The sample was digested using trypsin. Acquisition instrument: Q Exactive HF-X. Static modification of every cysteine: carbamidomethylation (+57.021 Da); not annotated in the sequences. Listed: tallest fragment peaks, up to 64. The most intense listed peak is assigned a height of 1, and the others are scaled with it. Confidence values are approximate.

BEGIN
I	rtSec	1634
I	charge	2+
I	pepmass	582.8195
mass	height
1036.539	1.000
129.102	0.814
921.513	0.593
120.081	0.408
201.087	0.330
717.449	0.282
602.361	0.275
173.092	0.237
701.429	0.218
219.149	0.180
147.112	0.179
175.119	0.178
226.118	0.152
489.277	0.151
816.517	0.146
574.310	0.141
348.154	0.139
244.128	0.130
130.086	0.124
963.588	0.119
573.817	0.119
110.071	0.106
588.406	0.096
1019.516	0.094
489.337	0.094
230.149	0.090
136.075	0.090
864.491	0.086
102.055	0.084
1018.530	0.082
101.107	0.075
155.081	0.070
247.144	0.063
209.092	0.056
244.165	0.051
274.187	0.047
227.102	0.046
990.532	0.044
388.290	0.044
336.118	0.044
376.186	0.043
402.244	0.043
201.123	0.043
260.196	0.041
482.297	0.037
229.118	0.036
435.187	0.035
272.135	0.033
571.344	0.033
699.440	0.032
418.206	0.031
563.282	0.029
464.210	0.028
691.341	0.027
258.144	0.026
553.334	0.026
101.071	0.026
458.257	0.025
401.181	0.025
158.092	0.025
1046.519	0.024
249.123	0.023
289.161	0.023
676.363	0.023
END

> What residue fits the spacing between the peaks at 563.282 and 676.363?
gap=113.081; residue=leucine or isoleucine (L/I); residue mass=113.084

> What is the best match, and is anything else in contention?
KDGYVLSLNR
Match confidence: 99%

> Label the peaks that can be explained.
[(175.119, "y1"), (289.161, "y2"), (402.244, "y3"), (489.277, "y4"), (602.361, "y5"), (701.429, "y6"), (864.491, "y7"), (921.513, "y8"), (1036.539, "y9"), (244.128, "b2"), (464.210, "b4"), (563.282, "b5"), (676.363, "b6"), (990.532, "b9"), (158.092, "y1-NH3"), (272.135, "y2-NH3"), (1018.530, "y9-H2O"), (1019.516, "y9-NH3"), (226.118, "b2-H2O"), (227.102, "b2-NH3"), (101.107, "a1"), (573.817, "precursor-H2O 2+"), (574.310, "precursor-NH3 2+"), (201.123, "int LS"), (336.118, "int DGY"), (435.187, "int DGYV"), (136.075, "immonium Y")]

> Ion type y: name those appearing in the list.
y1, y2, y3, y4, y5, y6, y7, y8 and y9.

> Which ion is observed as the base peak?
Assignment for m/z 1036.539: y9, i.e. the last 9 residues (DGYVLSLNR), charge 1+.

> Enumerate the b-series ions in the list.
b2, b4, b5, b6 and b9.

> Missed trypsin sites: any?
Yes, 1: after K1.